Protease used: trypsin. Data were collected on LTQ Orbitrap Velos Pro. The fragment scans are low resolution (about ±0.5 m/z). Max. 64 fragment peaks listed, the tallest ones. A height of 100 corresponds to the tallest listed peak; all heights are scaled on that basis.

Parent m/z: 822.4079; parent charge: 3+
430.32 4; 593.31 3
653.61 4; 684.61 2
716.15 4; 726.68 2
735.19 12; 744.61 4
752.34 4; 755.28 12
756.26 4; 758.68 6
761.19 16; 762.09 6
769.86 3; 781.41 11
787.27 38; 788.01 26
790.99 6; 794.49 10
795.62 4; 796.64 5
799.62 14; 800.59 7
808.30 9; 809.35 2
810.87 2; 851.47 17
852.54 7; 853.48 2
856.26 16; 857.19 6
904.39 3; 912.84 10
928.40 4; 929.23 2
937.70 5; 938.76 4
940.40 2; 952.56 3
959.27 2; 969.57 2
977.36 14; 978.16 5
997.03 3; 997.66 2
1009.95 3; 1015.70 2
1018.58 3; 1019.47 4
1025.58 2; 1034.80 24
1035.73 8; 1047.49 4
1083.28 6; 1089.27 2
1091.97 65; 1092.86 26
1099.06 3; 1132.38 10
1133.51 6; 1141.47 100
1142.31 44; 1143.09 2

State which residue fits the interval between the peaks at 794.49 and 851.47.
The spacing of 56.98 matches glycine (G), whose residue mass is 57.02.

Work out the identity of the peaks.
430.32 y4
593.31 y5 +Y
794.49 y7 +NS
851.47 y8 +G
653.61 y12++
735.19 y13++ +Y
799.62 y14++ +E
856.26 y15++ +I
912.84 y16++ +L
977.36 y17++ +E
1034.80 y18++ +D
1091.97 y19++ +N
1141.47 y20++ +V
761.19 y20+++
997.66 b9
808.30 b14++
1018.58 b18++
755.28 b7 or y20-H2O+++
795.62 y7 13C
852.54 y8 13C

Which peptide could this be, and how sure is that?
AIVNDELIEYAHFVGNSYGTPR
Probability correct: 99%

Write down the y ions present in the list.
y4, y5, y7, y8, y12, y13, y14, y15, y16, y17, y18, y19 and y20.

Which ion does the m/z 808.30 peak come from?
Peak at m/z 808.30, assigned b14++: the first 14 residues (AIVNDELIEYAHFV), charge 2+.

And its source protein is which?
Guanylate kinase (gmk, Q6MU25, Mycoplasma mycoides), residues 64 to 85.

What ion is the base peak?
m/z 1141.47 is due to y20++, that is, the last 20 residues (VNDELIEYAHFVGNSYGTPR), charge 2+.